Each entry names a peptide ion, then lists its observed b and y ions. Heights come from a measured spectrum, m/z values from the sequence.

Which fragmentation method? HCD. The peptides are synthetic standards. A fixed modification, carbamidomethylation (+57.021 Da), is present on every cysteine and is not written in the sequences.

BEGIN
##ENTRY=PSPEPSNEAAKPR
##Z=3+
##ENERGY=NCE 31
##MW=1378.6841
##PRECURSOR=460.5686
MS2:
{175.119, 0.040} <y1>
{185.092, 0.360} <b2>
{271.674, 0.030} <y5(2+)>
{272.172, 0.230} <y2>
{393.217, 0.030} <y7(2+)>
{400.267, 0.070} <y3>
{411.187, 0.070} <b4>
{436.733, 0.060} <y8(2+)>
{471.304, 0.150} <y4>
{485.259, 1.000} <y9(2+)>
{542.341, 0.150} <y5>
{549.781, 0.070} <y10(2+)>
{598.307, 0.250} <y11(2+)>
{641.823, 0.340} <y12(2+)>
{671.383, 0.060} <y6>
{709.315, 0.020} <b7>
{785.426, 0.070} <y7>
{872.458, 0.070} <y8>
{969.511, 0.340} <y9>
{1098.554, 0.030} <y10>
END

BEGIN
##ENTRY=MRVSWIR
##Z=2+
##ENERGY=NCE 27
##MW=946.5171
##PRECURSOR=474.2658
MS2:
{175.119, 1.000} <y1>
{288.149, 0.210} <b2>
{288.203, 0.040} <y2>
{330.668, 0.030} <b5(2+)>
{387.217, 0.040} <b3>
{408.746, 0.120} <y6(2+)>
{561.314, 0.300} <y4>
{660.383, 0.620} <y5>
{773.413, 0.810} <b6>
END

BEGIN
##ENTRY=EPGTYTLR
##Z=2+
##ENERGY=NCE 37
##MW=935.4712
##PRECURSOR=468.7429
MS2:
{175.119, 0.560} <y1>
{276.661, 0.010} <y4(2+)>
{288.203, 0.270} <y2>
{389.251, 0.900} <y3>
{404.222, 0.040} <y7(2+)>
{552.314, 1.000} <y4>
{653.362, 0.160} <y5>
{710.383, 0.960} <y6>
{807.436, 0.030} <y7>
END